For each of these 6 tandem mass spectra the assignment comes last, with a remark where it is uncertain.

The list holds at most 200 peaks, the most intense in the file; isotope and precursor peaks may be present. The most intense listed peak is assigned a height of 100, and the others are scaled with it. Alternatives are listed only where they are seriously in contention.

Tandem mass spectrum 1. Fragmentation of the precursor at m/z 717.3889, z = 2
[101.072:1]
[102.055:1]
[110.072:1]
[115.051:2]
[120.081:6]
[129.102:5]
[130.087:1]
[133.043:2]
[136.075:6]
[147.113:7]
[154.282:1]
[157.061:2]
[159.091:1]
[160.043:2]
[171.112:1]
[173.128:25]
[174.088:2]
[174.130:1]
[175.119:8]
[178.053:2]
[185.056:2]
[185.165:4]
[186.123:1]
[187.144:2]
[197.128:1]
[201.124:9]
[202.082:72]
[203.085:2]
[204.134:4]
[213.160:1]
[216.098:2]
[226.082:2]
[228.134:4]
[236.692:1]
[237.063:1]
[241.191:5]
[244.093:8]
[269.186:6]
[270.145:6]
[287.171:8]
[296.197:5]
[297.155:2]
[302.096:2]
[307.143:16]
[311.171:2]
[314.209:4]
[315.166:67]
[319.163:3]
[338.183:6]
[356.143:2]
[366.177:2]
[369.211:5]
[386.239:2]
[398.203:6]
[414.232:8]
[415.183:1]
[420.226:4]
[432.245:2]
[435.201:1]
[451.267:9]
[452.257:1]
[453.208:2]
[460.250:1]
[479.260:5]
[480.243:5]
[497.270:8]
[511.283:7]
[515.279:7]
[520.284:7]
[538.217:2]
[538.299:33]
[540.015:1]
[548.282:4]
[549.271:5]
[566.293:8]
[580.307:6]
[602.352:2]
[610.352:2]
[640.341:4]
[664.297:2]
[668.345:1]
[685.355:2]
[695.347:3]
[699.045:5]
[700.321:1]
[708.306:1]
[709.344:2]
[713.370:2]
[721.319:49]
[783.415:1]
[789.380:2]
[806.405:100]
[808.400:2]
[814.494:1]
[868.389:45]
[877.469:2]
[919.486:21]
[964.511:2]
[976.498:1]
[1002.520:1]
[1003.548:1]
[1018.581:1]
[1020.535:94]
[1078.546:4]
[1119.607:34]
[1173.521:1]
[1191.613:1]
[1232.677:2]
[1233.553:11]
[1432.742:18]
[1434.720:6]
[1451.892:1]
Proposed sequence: SNLVTIPEEIYR
Estimated probability: 99%
Molecular formula: C64H104N16O21
Mass error: +4.9 ppm
Bonds covered: 10 of 11
Measured neutral mass: 1432.763 Da
Marked peaks: 102.055 immonium E, 136.075 immonium Y, 173.128 int VT-CO, 174.088 a_2, 174.130 int VT-CO 13C, 175.119 y_1, 185.056 b_2-NH3, 185.165 int LV-CO, 201.124 int VT, 202.082 b_2, 203.085 b_2 13C, 213.160 int LV, 228.134 int NL, 287.171 a_3, 296.197 int LVT-H2O, 297.155 b_3-H2O, 314.209 int LVT, 315.166 b_3, 338.183 y_2, 356.143 int PEE, 386.239 a_4, 414.232 b_4, 451.267 y_3, 460.250 y_7(2+), 497.270 b_5-H2O, 515.279 b_5, 580.307 y_4, 610.352 b_6-H2O, 709.344 y_5, 789.380 y_6-NH3, 806.405 y_6, 919.486 y_7, 1002.520 y_8-H2O, 1020.535 y_8, 1119.607 y_9, 1232.677 y_10

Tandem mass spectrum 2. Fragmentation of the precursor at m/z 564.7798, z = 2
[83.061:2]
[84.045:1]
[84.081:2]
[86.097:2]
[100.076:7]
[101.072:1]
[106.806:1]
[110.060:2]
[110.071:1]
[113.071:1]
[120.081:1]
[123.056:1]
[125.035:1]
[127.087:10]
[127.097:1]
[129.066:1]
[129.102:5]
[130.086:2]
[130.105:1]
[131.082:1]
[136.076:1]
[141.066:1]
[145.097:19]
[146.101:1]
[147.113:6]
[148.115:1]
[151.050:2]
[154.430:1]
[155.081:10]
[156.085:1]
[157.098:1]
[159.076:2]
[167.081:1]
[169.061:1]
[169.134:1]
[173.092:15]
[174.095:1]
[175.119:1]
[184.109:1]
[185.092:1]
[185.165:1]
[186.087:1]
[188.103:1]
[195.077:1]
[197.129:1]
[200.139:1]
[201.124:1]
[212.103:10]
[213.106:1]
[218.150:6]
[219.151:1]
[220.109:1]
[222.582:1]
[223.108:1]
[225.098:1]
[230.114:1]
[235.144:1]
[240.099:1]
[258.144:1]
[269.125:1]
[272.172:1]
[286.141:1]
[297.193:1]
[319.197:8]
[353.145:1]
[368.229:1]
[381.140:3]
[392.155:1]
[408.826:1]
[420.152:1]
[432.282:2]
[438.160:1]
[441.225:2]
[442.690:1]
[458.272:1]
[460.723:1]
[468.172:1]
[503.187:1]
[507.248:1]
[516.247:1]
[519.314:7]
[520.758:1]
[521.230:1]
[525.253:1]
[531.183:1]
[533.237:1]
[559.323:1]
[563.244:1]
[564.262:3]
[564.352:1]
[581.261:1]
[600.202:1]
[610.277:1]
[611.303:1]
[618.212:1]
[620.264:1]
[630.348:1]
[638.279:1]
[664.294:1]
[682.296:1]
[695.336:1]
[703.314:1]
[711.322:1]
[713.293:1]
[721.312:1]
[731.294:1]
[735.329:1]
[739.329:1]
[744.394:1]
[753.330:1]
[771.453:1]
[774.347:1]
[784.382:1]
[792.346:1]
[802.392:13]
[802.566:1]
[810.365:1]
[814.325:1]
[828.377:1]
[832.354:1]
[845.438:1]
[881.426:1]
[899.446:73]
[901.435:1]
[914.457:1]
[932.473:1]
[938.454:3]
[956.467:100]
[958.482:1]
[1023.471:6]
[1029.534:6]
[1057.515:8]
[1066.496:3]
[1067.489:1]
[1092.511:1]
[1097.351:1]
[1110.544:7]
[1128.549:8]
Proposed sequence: ATGPD[Dehydrated]GESLTAK
Estimated probability: 75%
Other contenders: ATGPDGE[Dehydrated]SLTAK 15%
Positional isomers that this scan does not fully resolve.
Measured neutral mass: 1127.545 Da
Marked peaks (top candidate): 84.045 immonium E-H2O, 84.081 immonium K-NH3, 86.097 immonium L/I, 129.102 y_1-H2O, 130.086 y_1-NH3, 130.105 y_1-H2O 13C, 131.082 int TG-CO, 141.066 int TG-H2O, 145.097 a_2, 146.101 a_2 13C, 147.113 y_1, 148.115 y_1 13C, 155.081 b_2-H2O, 156.085 b_2-H2O 13C, 159.076 int TG, 167.081 int PD[Dehydrated]-CO, 173.092 b_2, 174.095 b_2 13C, 195.077 int PD[Dehydrated], 200.139 y_2-H2O, 201.124 y_2-NH3, 212.103 b_3-H2O, 213.106 b_3-H2O 13C, 218.150 y_2, 219.151 y_2 13C, 230.114 b_3, 319.197 y_3, 353.145 int TGPD[Dehydrated], 381.140 int PD[Dehydrated]GE, 432.282 y_4, 441.225 y_9-H2O(2+), 468.172 int PD[Dehydrated]GES, 519.314 y_5, 630.348 y_6-H2O, 784.382 y_8-H2O, 792.346 b_9-H2O, 802.392 y_8, 810.365 b_9, 899.446 y_9, 938.454 y_10-H2O, 956.467 y_10, 1057.515 y_11, 1128.549 precursor

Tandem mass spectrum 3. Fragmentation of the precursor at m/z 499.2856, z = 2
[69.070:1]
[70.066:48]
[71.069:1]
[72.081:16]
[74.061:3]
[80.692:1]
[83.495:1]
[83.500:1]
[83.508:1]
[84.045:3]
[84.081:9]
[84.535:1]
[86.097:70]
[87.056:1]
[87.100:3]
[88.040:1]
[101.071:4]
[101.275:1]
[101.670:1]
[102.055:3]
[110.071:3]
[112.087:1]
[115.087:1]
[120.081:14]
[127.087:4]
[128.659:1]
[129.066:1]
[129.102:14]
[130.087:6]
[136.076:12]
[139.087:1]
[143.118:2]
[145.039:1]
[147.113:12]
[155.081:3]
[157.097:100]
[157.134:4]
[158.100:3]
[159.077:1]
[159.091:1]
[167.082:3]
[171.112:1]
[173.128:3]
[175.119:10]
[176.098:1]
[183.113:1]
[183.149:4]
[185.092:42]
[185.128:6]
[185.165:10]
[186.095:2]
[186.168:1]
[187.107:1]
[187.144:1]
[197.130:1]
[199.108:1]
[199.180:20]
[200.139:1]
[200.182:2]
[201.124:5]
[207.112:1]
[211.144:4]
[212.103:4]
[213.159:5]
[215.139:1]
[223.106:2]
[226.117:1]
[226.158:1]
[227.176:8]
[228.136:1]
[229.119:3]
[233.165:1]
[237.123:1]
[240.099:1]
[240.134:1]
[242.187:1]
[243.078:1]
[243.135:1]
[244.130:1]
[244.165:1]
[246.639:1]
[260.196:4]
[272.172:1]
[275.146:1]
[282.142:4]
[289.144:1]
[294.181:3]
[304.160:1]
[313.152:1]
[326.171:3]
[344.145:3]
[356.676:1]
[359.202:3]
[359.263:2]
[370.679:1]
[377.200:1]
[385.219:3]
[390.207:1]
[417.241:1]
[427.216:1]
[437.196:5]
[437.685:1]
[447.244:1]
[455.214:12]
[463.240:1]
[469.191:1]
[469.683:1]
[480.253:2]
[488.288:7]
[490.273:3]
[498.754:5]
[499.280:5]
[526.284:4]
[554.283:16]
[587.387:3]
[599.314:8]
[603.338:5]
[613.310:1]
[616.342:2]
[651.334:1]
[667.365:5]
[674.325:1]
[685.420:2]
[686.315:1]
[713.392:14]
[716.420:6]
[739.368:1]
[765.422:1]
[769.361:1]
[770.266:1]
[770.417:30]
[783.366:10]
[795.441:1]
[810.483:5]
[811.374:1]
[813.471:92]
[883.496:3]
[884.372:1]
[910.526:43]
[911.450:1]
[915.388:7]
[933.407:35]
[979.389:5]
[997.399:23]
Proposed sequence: SPPIDEVIK
Estimated probability: 90%
Molecular formula: C45H76N10O15
Mass error: +7.5 ppm
Bonds covered: 7 of 8
Measured neutral mass: 996.557 Da
Marked peaks: 70.066 immonium P, 71.069 immonium P 13C, 72.081 immonium V, 84.045 immonium E-H2O, 84.081 immonium K-NH3, 86.097 immonium L/I, 87.100 immonium L/I 13C, 88.040 immonium D, 102.055 immonium E, 129.102 y_1-H2O, 130.087 y_1-NH3, 147.113 y_1, 157.097 a_2, 158.100 a_2 13C, 167.082 b_2-H2O, 183.149 int PI-CO, 185.092 b_2, 185.165 int VI-CO, 186.095 b_2 13C, 186.168 int VI-CO 13C, 201.124 int ID-CO, 211.144 int PI, 213.159 int VI, 229.119 int ID, 242.187 y_2-H2O, 260.196 y_2, 282.142 b_3, 326.171 int PID, 344.145 int DEV, 359.263 y_3, 455.214 int PIDE, 490.273 precursor-H2O(2+), 499.280 precursor(2+), 554.283 int PIDEV, 603.338 y_5, 651.334 int PPIDEV, 667.365 int PIDEVI, 716.420 y_6, 813.471 y_7, 910.526 y_8

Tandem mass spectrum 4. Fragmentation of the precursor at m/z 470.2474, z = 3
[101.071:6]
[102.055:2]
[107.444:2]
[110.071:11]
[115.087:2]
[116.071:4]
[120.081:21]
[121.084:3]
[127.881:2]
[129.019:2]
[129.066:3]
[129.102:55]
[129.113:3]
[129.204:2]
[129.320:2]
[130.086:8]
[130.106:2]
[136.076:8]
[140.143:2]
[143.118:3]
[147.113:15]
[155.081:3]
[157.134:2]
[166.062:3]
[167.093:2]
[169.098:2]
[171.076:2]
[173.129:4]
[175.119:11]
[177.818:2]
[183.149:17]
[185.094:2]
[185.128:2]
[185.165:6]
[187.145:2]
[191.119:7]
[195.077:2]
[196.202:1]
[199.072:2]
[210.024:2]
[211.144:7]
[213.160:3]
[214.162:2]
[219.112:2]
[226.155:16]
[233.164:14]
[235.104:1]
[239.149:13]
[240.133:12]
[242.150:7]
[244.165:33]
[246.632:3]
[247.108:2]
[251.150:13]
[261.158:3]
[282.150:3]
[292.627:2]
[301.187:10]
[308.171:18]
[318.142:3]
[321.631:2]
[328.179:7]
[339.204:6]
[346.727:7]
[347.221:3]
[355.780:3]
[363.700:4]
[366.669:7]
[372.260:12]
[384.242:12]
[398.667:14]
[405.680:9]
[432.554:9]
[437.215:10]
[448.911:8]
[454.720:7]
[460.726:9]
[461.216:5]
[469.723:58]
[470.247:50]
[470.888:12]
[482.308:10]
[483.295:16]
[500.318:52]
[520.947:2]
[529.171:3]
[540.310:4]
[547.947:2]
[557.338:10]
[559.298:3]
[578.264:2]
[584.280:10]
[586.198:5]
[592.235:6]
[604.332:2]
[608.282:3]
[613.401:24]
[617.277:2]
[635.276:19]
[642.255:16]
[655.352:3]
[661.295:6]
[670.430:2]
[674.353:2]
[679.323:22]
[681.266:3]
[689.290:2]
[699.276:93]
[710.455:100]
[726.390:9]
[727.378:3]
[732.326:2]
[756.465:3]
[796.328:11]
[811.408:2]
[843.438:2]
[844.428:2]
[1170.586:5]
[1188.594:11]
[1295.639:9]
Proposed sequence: [Carbamidomethyl]-LHEM[Oxidation]DPLQKPK
Estimated probability: 50%
Other contenders: LH[Carbamidomethyl]EM[Oxidation]DPLQKPK 20%; none of these 30%
Positional isomers that this scan does not fully resolve.
Measured neutral mass: 1407.720 Da
Marked peaks (top candidate): 101.071 immonium Q, 102.055 immonium E, 110.071 immonium H, 129.102 y_1-H2O, 130.086 y_1-NH3, 143.118 a_1, 147.113 y_1, 183.149 int PL-CO, 211.144 int PL, 219.112 b_3(2+), 226.155 y_2-H2O, 242.150 y_4-NH3(2+), 244.165 y_2, 292.627 b_4(2+), 308.171 b_2, 339.204 int PLQ, 347.221 y_6-NH3(2+), 372.260 y_3, 398.667 b_6(2+), 437.215 b_3, 448.911 precursor-CH4SO(3+), 470.247 precursor(3+), 482.308 y_4-H2O, 483.295 y_4-NH3, 500.318 y_4, 529.171 int HEM[Oxidation]D, 613.401 y_5, 635.276 b_5-CH4SO, 681.266 b_5-H2O, 699.276 b_5, 710.455 y_6, 732.326 b_6-CH4SO, 796.328 b_6

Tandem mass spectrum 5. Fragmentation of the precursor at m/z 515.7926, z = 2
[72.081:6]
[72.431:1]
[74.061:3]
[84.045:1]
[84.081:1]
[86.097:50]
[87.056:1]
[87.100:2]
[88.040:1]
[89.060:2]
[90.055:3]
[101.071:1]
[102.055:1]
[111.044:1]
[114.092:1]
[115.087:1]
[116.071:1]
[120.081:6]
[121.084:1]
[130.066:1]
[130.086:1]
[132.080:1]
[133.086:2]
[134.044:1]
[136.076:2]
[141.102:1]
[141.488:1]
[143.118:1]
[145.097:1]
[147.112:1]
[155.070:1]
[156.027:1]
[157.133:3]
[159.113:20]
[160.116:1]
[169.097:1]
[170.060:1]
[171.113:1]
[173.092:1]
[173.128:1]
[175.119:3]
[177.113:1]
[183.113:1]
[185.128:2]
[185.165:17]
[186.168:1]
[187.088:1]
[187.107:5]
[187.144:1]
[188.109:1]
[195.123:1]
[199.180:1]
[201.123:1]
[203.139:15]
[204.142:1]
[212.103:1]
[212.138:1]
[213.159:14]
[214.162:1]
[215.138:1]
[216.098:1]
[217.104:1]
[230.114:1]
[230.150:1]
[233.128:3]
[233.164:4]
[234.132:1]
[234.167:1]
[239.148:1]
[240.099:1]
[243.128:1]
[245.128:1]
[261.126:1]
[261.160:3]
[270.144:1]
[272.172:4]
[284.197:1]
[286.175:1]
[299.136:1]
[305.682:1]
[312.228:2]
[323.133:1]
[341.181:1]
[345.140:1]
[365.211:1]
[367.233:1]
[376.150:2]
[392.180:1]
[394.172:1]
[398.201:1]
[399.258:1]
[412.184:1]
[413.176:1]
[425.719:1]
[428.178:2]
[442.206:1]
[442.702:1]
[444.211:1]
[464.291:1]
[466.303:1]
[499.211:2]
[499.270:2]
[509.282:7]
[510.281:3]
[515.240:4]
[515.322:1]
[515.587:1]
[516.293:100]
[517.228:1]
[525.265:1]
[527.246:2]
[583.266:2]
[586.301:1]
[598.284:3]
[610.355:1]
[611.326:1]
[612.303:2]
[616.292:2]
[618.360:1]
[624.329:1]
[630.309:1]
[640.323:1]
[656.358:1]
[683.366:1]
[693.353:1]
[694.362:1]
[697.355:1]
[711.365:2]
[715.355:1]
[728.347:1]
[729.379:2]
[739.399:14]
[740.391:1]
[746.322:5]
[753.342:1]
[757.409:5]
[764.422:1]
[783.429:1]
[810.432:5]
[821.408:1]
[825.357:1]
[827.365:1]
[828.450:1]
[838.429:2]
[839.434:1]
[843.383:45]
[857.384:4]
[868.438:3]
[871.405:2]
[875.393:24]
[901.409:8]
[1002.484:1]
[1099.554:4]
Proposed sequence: LVVST[Formyl]QTALA
Estimated probability: 70%
Other contenders: LVVS[Formyl]TQTALA 10%; LVVSTQT[Formyl]ALA 5%
Positional isomers that this scan does not fully resolve.
Measured neutral mass: 1029.571 Da
Marked peaks (top candidate): 72.081 immonium V, 74.061 immonium T, 84.045 immonium Q-NH3, 86.097 immonium L/I, 87.100 immonium L/I 13C, 90.055 y_1, 101.071 immonium Q, 185.128 y_2-H2O, 185.165 a_2, 186.168 a_2 13C, 203.139 y_2, 204.142 y_2 13C, 213.159 b_2, 214.162 b_2 13C, 286.175 int VVS, 312.228 b_3, 345.140 int ST[Formyl]Q, 399.258 b_4, 444.211 int VST[Formyl]Q, 656.358 b_6, 739.399 b_7-H2O, 757.409 b_7, 810.432 b_8-H2O, 828.450 b_8

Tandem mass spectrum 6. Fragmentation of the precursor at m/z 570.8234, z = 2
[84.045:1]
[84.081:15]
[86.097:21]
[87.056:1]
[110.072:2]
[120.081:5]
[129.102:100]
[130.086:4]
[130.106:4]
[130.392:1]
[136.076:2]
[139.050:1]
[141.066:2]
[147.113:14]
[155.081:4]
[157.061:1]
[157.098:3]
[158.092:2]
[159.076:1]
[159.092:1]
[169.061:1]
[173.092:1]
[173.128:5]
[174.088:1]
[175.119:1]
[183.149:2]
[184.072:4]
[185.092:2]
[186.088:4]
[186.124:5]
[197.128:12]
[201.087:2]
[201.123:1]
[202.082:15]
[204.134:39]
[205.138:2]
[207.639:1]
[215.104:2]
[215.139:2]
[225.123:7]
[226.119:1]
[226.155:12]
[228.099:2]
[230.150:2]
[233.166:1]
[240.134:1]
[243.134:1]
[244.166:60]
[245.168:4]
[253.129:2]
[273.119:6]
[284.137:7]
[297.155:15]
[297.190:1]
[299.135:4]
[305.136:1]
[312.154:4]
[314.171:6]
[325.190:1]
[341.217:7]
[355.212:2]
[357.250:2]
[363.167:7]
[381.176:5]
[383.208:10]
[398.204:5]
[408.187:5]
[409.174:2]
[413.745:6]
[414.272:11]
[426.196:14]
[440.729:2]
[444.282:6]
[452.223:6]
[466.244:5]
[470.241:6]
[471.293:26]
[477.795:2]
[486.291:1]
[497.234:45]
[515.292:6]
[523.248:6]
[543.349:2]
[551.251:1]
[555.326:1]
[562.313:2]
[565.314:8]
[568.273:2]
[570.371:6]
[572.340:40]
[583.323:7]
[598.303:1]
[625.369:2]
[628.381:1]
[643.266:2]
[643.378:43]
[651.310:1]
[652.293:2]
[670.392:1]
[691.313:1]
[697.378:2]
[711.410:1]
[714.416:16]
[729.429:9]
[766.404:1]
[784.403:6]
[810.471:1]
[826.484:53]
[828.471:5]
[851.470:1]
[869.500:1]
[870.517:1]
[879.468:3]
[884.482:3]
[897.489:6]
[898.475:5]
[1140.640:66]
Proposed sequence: GT[Formyl]KPWVSLPK
Estimated probability: 50%
Other contenders: [Formyl]-GTKPWVSLPK 35%; none of these 15%
Positional isomers that this scan does not fully resolve.
Measured neutral mass: 1139.632 Da
Marked peaks (top candidate): 84.081 immonium K-NH3, 86.097 immonium L/I, 129.102 y_1-H2O, 130.086 y_1-NH3, 130.106 y_1-H2O 13C, 147.113 y_1, 159.076 a_2, 159.092 immonium W, 169.061 b_2-H2O, 226.155 y_2-H2O, 244.166 y_2, 245.168 y_2 13C, 297.155 b_3-H2O, 357.250 y_3, 383.208 int PWV, 413.745 y_7(2+), 440.729 b_8-NH3(2+), 444.282 y_4, 470.241 int PWVS, 477.795 y_8(2+), 543.349 y_5, 562.313 precursor-NH3(2+), 583.323 int PWVSL, 598.303 b_5, 697.378 b_6, 711.410 y_6-H2O, 729.429 y_6, 784.403 b_7, 826.484 y_7, 879.468 b_8-H2O, 897.489 b_8, 1140.640 precursor

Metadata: Origin (species): Arabidopsis thaliana. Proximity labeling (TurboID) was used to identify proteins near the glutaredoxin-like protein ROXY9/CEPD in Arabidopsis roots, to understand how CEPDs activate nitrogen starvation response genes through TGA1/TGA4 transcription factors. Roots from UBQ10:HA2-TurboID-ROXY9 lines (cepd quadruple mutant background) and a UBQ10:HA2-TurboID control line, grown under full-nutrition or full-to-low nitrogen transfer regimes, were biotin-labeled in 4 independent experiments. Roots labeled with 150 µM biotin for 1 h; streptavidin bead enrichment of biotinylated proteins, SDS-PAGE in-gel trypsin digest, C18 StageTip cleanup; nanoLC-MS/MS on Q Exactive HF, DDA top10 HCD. The protease here was trypsin. The measurements were made on Q Exactive HF. Note that fragments of known charge are reported as if singly charged.